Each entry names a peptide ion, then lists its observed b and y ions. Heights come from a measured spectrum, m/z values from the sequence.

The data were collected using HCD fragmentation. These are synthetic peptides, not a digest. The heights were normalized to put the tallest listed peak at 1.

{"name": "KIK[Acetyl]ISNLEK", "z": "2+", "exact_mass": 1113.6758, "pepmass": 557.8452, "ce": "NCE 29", "masses": [147.113,242.186,276.155,363.729,389.239,412.292,420.271,437.256,493.798,503.282,525.376,590.314,612.408,703.398,726.451,839.535,873.504,968.578,986.588], "heights": [0.46,0.11,0.21,0.01,0.06,0.17,0.05,0.05,0.15,0.06,0.17,0.32,0.03,0.43,0.32,0.30,1.00,0.39,0.57], "label": ["y1","b2","y2","b6²⁺","y3","b3","b7²⁺","y7²⁺","y8²⁺","y4","b4","y5","b5","y6","b6","b7","y7","b8","y8"]}

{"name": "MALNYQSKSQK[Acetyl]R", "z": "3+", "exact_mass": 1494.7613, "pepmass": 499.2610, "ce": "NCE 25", "masses": [175.119,203.085,316.169,452.254,533.786,560.315,590.807,647.349,682.868,775.442,903.501], "heights": [0.01,0.24,0.03,0.03,0.14,0.08,0.44,1.00,0.85,0.05,0.03], "label": ["y1","b2","b3","y7²⁺","y8²⁺","y4","y9²⁺","y10²⁺","y11²⁺","y6","y7"]}

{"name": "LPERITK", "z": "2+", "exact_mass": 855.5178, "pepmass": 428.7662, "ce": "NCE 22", "masses": [147.113,211.144,248.160,355.713,372.224,517.346,609.372,646.388,710.420,743.441], "heights": [0.07,0.04,0.02,0.03,1.00,0.02,0.03,0.11,0.09,0.29], "label": ["y1","b2","y2","b6²⁺","y6²⁺","y4","b5","y5","b6","y6"]}

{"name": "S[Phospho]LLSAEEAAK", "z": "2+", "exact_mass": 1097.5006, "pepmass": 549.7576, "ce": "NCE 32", "masses": [147.113,218.150,281.090,289.187,394.174,409.716,418.230,547.272,618.309,705.341,818.425,931.509], "heights": [0.15,0.06,0.08,0.09,0.11,0.04,0.07,0.08,0.20,1.00,0.39,0.04], "label": ["y1","y2","b2","y3","b3","y8²⁺","y4","y5","y6","y7","y8","y9"]}

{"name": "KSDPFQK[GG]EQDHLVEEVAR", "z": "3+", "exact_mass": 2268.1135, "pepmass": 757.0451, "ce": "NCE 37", "masses": [175.119,216.134,246.156,331.161,345.224,474.267,476.764,603.310,702.378,783.897,815.462,921.461,945.479,952.521,969.987,1067.548,1195.607,1324.649,1566.787], "heights": [0.48,0.10,0.12,0.46,0.30,0.48,0.09,0.71,1.00,0.10,0.65,0.06,0.08,0.70,0.09,0.25,0.22,0.24,0.08], "label": ["y1","b2","y2","b3","y3","y4","y8²⁺","y5","y6","y12²⁺","y7","y14²⁺","b7","y8","y15²⁺","y9","y10","y11","y12"]}

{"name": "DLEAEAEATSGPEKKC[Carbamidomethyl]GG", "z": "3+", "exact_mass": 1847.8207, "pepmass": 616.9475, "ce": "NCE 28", "masses": [229.118,293.091,358.161,421.186,429.198,460.219,510.743,546.261,549.281,610.782,646.301,710.822,746.341,775.377,810.862,832.398,919.430,1020.478,1091.515], "heights": [0.39,0.07,0.19,0.03,0.04,0.03,0.07,0.18,0.03,0.19,0.39,0.38,0.90,0.05,1.00,0.08,0.07,0.06,0.03], "label": ["b2","y3","b3","y4","b4","y9²⁺","y10²⁺","y11²⁺","y5","y12²⁺","y13²⁺","y14²⁺","y15²⁺","y7","y16²⁺","y8","y9","y10","y11"]}

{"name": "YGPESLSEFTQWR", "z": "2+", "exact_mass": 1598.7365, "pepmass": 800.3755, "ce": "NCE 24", "masses": [175.119,221.092,318.145,361.198,447.187,489.257,534.219,590.305,647.304,690.333,718.844,734.336,737.373,863.378,866.416,953.448,1010.447,1066.532,1111.494,1153.564,1239.553,1282.606,1379.659,1425.632,1436.680], "heights": [0.07,0.02,0.02,0.12,0.13,0.09,0.06,0.16,0.10,1.00,0.19,0.03,0.20,0.03,0.19,0.71,0.03,0.26,0.02,0.32,0.02,0.05,0.03,0.01,0.02], "label": ["y1","b2","b3","y2","b4","y3","b5","y4","b6","y11²⁺","y12²⁺","b7","y5","b8","y6","y7","b9","y8","b10","y9","b11","y10","y11","b12","y12"]}

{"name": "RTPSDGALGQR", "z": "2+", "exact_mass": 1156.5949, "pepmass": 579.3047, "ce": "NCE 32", "masses": [175.119,258.156,303.178,343.167,360.199,399.709,428.220,442.241,450.730,473.283,492.249,501.254,544.320,557.268,601.342,614.289,685.326,716.369,798.410,803.401,855.432,900.453,983.490,1001.501], "heights": [0.20,0.08,0.02,0.08,0.02,0.01,0.01,0.02,0.08,0.02,0.01,0.02,0.01,1.00,0.87,0.02,0.11,0.03,0.13,0.03,0.07,0.20,0.12,0.15], "label": ["y1","b2","y2","b7²⁺","y3","b8²⁺","b9²⁺","b4","y9²⁺","y4","b10²⁺","y10²⁺","y5","b5","y6","b6","b7","y7","b8","y8","b9","y9","b10","y10"]}